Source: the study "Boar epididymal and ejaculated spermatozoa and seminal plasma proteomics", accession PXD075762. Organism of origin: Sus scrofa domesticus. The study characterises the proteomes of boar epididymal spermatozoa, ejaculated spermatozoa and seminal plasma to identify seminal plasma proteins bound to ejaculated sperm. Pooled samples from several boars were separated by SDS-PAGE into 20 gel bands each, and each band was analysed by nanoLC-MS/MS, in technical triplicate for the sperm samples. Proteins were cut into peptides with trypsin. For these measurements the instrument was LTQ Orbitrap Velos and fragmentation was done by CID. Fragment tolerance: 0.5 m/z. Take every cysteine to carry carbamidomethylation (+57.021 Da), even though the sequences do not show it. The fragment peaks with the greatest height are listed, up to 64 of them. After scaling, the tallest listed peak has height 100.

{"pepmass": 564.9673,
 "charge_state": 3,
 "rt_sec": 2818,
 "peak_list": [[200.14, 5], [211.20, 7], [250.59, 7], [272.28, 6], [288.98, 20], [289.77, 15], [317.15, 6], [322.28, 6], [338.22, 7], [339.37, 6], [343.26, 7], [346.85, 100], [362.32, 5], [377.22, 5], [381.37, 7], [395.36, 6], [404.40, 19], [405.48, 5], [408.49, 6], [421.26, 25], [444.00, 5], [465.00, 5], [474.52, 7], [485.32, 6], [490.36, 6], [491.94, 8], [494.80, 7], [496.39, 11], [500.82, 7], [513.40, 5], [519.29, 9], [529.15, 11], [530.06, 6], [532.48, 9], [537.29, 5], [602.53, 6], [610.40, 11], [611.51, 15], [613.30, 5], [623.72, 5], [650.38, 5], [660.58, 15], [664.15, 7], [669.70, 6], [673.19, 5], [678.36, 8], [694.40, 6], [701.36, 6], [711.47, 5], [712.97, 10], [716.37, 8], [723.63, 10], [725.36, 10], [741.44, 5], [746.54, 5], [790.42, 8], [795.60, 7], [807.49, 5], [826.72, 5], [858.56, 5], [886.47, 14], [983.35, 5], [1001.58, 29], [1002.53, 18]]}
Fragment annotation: y2 (322.28), y3 (421.26), y3^2 (211.20), y5^2 (346.85), y6 (807.49), y6^2 (404.40), b4 (496.39), b5 (610.40), b7 (886.47), b7^2 (444.00), b8 (1001.58), b8 13C (1002.53)
Sequences that fit:
1. RLPENLYN[Deamidated]DRVFR 0.98
Mods: deamidation on N8
Monoisotopic mass: 1691.8744 Da
Precursor error: +3.4 ppm
Cleavages seen: 6 of 12
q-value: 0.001
From protein: Cytochrome b-c1 complex subunit 7 (UQCRB, A0A4X1U2M7)
Protein's organism: Sus scrofa
Precursor neutral mass: 1691.880 Da
Order taken from the database: R1-E4, L6-Y7, D9-R10, F12-R13